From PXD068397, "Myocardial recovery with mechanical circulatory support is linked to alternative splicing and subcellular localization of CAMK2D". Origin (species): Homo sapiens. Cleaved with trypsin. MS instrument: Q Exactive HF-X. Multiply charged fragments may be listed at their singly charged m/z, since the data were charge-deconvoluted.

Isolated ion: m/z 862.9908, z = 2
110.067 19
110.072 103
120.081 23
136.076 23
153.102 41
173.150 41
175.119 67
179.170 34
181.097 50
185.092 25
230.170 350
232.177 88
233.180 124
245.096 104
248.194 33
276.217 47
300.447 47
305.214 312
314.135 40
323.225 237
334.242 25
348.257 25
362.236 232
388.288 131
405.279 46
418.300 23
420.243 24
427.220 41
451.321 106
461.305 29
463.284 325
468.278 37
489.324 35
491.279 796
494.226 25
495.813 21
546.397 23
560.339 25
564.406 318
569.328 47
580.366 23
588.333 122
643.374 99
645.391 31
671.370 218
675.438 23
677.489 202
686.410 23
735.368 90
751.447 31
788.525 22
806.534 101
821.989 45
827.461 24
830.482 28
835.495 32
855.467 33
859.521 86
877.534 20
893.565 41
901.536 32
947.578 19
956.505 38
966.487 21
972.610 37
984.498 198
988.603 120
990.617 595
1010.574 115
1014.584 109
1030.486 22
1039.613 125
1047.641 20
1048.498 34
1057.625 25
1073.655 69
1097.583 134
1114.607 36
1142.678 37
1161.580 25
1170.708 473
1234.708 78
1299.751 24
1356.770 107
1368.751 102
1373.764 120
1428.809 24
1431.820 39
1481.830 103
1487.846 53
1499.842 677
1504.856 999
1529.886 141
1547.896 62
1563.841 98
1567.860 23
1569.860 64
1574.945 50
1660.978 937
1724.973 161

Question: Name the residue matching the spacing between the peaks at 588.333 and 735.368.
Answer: The match is methionine (M) with oxidation: gap 147.035, residue mass 147.035.

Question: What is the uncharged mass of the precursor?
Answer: 1723.967 Da, from (m/z − 1.00728) × 2.

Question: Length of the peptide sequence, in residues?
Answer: A total of 10 residues.

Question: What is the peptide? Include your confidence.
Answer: (+304.21)-GEPM(+15.99)PSELK(+304.21)L
Confidence in the match: 99%
Also possible: nothing close

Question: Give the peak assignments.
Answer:
491.279	b2
990.617	y6
1170.708	y8-CH4SO
463.284	a2
564.406	y2
305.214	tag ion
362.236	b1
671.370	b4-CH4SO
677.489	y3
984.498	b7-CH4SO
1724.973	prec
1529.886	b9-CH4SO
1097.583	b8-CH4SO
588.333	b3
806.534	y4
735.368	b4
859.521	PSELK(+304.21) internal
1234.708	y8
1073.655	y7-CH4SO
569.328	y7(2+)
427.220	PSEL internal
893.565	y5
314.135	PSE internal
972.610	y6-H2O
1048.498	b7
560.339	a3
1161.580	b8
334.242	a1
1299.751	y9-CH4SO
546.397	y2-H2O
675.438	ELK(+304.21) internal
788.525	y4-H2O
1030.486	b7-H2O
495.813	y6(2+)

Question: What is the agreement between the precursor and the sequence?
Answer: The computed m/z is 862.9911; the error is therefore -0.3 ppm.

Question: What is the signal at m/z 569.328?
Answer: The ion y7(2+) gives the peak at m/z 569.328; it corresponds to the last 7 residues (MPSELKL), charge 2+.